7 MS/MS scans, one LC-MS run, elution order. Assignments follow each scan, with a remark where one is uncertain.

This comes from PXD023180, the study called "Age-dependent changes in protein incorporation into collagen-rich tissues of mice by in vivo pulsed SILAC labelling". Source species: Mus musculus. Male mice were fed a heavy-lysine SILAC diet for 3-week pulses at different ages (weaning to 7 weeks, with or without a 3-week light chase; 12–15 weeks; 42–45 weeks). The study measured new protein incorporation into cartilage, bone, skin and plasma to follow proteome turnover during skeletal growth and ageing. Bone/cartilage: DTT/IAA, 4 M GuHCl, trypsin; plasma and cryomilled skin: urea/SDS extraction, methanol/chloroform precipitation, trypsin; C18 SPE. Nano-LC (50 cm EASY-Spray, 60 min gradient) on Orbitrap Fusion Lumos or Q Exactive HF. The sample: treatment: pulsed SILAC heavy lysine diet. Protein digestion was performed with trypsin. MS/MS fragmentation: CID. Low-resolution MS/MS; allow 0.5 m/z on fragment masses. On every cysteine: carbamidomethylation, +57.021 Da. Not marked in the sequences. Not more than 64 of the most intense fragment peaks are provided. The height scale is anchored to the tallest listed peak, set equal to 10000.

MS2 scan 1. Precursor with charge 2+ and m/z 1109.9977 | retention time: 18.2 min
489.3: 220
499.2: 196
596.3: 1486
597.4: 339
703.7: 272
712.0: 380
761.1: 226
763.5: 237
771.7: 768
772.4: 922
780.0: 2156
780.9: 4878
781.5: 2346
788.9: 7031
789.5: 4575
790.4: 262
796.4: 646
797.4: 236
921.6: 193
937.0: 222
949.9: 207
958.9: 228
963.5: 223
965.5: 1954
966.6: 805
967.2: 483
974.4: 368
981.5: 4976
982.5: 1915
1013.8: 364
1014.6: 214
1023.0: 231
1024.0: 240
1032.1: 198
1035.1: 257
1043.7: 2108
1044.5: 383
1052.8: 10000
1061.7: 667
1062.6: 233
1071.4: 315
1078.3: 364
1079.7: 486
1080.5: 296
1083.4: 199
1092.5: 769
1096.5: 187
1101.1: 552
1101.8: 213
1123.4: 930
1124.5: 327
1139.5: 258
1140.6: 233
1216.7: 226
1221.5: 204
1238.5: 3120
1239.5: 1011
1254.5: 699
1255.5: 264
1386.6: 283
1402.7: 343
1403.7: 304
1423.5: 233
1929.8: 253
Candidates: unidentified

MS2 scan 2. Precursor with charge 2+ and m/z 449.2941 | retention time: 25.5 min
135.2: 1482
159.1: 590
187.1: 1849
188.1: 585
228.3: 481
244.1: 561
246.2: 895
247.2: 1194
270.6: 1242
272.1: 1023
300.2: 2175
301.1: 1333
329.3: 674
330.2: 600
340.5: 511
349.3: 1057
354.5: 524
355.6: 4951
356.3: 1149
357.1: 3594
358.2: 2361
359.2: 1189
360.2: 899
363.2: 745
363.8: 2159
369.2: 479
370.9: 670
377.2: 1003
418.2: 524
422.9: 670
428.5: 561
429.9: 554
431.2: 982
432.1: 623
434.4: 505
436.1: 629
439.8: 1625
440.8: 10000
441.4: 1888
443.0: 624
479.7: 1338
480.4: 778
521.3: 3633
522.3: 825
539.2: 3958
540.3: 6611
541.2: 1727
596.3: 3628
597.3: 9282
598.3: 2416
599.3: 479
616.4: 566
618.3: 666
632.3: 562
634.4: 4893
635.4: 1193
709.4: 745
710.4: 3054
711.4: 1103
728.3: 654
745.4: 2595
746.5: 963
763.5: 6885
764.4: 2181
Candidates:
1. K[Label:13C(6)]ELPSALK[Label:13C(6)], probability 99%
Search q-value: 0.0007 | Order not shown by the fragments: P4-A6
Assignments:
- 763.5: y7
- 634.4: y6
- 521.3: y5
- 745.4: b7
- 764.4: y7 isotope
- 135.2: y1-H2O
- 247.2: b2-NH3
- 635.4: y6 isotope
- 349.3: a3
- 377.2: b3
- 746.5: b7 isotope
- 246.2: b2-H2O
- 522.3: y5 isotope
- 728.3: b7-NH3
- 616.4: y6-H2O
- 632.3: b6

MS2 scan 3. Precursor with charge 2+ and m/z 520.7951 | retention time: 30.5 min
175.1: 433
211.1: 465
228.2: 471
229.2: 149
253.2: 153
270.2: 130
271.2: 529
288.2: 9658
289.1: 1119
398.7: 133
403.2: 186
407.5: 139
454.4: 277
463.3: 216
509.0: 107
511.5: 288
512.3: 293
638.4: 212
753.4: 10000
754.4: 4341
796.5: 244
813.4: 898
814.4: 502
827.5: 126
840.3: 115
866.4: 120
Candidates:
1. ARPALEDLR, probability 85%
2. something else, probability 15%
Order not shown by the fragments: A1-R2, P3-E6
Assignments:
- 753.4: b7
- 288.2: y2
- 754.4: b7 isotope
- 813.4: y7
- 271.2: y2-NH3
- 814.4: y7 isotope
- 228.2: b2
- 211.1: b2-NH3
- 175.1: y1
- 796.5: y7-NH3
- 638.4: b6
- 403.2: y3
- 270.2: y2-H2O

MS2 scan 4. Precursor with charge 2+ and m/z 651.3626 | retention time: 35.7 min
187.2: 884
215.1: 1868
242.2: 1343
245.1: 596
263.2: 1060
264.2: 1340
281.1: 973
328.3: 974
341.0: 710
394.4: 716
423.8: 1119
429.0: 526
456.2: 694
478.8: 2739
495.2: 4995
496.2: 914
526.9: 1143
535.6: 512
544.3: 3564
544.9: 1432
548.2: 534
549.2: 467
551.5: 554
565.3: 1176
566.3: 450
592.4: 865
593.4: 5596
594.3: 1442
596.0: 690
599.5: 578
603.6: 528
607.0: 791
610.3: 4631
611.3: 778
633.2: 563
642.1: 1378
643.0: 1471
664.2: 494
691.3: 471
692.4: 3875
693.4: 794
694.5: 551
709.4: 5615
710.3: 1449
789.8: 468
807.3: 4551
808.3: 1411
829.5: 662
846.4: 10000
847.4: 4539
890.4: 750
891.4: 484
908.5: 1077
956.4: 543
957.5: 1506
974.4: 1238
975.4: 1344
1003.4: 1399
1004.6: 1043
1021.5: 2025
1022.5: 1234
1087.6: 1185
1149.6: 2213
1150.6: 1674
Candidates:
1. DVLQHVDTIQK[Label:13C(6)], probability 99%
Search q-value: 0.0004 | Order not shown by the fragments: D1-V2
Assignments:
- 846.4: y7
- 709.4: y6
- 593.4: b5
- 495.2: y4
- 610.3: y5
- 807.3: b7
- 847.4: y7 isotope
- 692.4: b6
- 544.3: y9 2+
- 478.8: y8-H2O 2+
- 1149.6: b10
- 1021.5: b9
- 215.1: b2
- 1150.6: b10 isotope
- 957.5: y8-NH3
- 710.3: y6 isotope
- 594.3: b5 isotope
- 808.3: b7 isotope
- 1003.4: b9-H2O
- 642.1: prec-H2O 2+
- 264.2: y2-NH3
- 974.4: y8
- 1022.5: b9 isotope
- 1087.6: y9
- 565.3: a5
- 423.8: y7 2+
- 908.5: b8
- 263.2: y2-H2O
- 1004.6: b9-H2O isotope
- 328.3: b3
- 281.1: y2
- 496.2: y4 isotope
- 187.2: a2
- 592.4: y5-H2O
- 693.4: b6 isotope
- 611.3: y5 isotope
- 890.4: b8-H2O
- 394.4: y3
- 456.2: b4
- 829.5: y7-NH3

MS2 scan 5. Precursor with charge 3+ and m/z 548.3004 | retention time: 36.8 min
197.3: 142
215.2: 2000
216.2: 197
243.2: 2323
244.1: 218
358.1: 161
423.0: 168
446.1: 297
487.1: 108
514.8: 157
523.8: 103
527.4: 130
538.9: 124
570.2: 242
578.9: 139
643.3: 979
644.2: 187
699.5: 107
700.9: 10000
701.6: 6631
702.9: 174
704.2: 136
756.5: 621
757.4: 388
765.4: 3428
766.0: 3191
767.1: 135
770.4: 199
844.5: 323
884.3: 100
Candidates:
1. IEDEQALGMQLQK[Label:13C(6)]K[Label:13C(6)], probability 90%
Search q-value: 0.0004 | Order not shown by the fragments: E4-L7, G8-K14
Assignments:
- 700.9: y12 2+
- 765.4: y13 2+
- 243.2: b2
- 215.2: a2
- 643.3: y11 2+
- 756.5: y13-H2O 2+
- 844.5: y7

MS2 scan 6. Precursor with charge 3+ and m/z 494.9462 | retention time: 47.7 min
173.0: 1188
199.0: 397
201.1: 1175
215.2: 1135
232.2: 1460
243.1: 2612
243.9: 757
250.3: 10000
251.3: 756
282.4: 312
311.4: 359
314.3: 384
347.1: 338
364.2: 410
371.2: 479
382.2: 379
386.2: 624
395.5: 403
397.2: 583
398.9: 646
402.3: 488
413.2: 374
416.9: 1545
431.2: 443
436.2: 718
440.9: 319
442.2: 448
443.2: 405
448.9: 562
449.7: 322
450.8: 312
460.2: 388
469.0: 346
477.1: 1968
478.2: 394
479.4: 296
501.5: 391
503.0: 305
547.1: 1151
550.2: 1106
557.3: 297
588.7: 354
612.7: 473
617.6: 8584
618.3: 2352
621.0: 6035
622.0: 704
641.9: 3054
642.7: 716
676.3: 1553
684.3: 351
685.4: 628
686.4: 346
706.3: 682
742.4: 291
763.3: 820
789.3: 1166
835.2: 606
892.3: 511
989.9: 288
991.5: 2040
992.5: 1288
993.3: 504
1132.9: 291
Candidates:
1. LEGVEGVAHIIDPK[Label:13C(6)], probability 99%
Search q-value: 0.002 | Order not shown by the fragments: G3-V7, A8-D12, P13-K14
Assignments:
- 250.3: y2
- 617.6: b12 2+
- 621.0: y12 2+
- 243.1: b2
- 232.2: y2-H2O
- 215.2: a2
- 685.4: y13 2+
- 684.3: b7
- 347.1: y3-H2O

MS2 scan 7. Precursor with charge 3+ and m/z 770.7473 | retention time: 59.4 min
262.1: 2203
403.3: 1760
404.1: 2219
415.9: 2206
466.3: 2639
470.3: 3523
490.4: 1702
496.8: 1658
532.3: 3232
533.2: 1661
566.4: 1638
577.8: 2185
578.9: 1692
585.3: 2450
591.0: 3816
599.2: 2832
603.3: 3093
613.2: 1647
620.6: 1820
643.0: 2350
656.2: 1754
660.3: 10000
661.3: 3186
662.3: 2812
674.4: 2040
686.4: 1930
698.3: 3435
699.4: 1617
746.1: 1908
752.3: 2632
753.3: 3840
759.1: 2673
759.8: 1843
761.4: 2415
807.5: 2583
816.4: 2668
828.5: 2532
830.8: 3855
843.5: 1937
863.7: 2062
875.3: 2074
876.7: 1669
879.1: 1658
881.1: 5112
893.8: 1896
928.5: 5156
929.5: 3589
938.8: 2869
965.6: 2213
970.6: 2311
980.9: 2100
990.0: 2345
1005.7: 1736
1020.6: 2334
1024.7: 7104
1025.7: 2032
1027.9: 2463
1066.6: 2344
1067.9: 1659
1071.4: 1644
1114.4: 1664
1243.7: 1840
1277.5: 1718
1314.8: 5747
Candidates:
1. DSVVALKQASVFSFGLGAQAASR with an M+1 precursor, probability 99%
Order not shown by the fragments: D1-S10, V11-F14, G15-L16
Assignments:
- 660.3: y7
- 1024.7: b21 2+
- 532.3: y5
- 661.3: y7 isotope
- 603.3: y6
- 816.4: b16-H2O 2+
- 585.3: b6 or y6-H2O
- 404.1: y4
- 415.9: y9 2+
- 262.1: y2
- 656.2: y13 2+
- 1067.9: b22 2+